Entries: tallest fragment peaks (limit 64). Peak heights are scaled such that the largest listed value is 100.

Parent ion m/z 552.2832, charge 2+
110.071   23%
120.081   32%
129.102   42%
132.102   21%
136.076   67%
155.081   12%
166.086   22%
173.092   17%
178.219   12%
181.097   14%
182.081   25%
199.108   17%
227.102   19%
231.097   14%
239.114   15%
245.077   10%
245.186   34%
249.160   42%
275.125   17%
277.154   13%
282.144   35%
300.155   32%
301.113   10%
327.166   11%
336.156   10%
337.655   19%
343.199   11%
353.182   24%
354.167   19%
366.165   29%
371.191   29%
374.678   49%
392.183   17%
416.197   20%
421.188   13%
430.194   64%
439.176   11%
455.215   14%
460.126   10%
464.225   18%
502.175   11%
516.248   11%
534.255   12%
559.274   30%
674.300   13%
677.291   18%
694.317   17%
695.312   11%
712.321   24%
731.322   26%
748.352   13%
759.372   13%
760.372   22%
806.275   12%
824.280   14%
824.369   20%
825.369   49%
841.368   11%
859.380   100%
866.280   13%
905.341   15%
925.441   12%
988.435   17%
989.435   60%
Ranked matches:
  HHVGQDGQLL: 0.99
Modifications: none | Precursor error: -0.1 ppm | Matched intensity: 28% | Backbone bonds with an ion: 6 of 9 | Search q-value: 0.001 | Protein: Protein BANP (BANP, Q8N9N5) | Protein positions: 419-428 | Species: Homo sapiens | Observed mass: 1102.552 Da | Residues whose order the peaks leave open: V3-Q5
Fragment annotation:
110.071   23% Imm-H
120.081   32% none
129.102   42% none
132.102   21% y1
136.076   67% none
155.081   12% none
166.086   22% none
173.092   17% none
178.219   12% none
181.097   14% none
182.081   25% none
199.108   17% none
227.102   19% none
231.097   14% none
239.114   15% none
245.077   10% none
245.186   34% y2
249.160   42% none
275.125   17% b2
277.154   13% none
282.144   35% none
300.155   32% none
301.113   10% int(GQD)
327.166   11% none
336.156   10% none
337.655   19% b6²⁺
343.199   11% none
353.182   24% none
354.167   19% none
366.165   29% b7²⁺
371.191   29% none
374.678   49% none
392.183   17% none
416.197   20% none
421.188   13% b8-H2O²⁺
430.194   64% b8²⁺
439.176   11% none
455.215   14% none
460.126   10% none
464.225   18% none
502.175   11% none
516.248   11% none
534.255   12% none
559.274   30% b5
674.300   13% b6
677.291   18% none
694.317   17% none
695.312   11% none
712.321   24% none
731.322   26% b7
748.352   13% none
759.372   13% none
760.372   22% none
806.275   12% none
824.280   14% none
824.369   20% none
825.369   49% none
841.368   11% b8-H2O
859.380   100% b8
866.280   13% none
905.341   15% none
925.441   12% none
988.435   17% none
989.435   60% none

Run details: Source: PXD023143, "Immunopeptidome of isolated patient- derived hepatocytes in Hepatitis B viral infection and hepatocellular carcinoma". Species sampled: Homo sapiens. Sample details: extract: HLA-I bound peptides (immunoprecipitation). No protease was added before measurement. The measurements used Orbitrap Fusion Lumos as the mass spectrometer and HCD for fragmentation.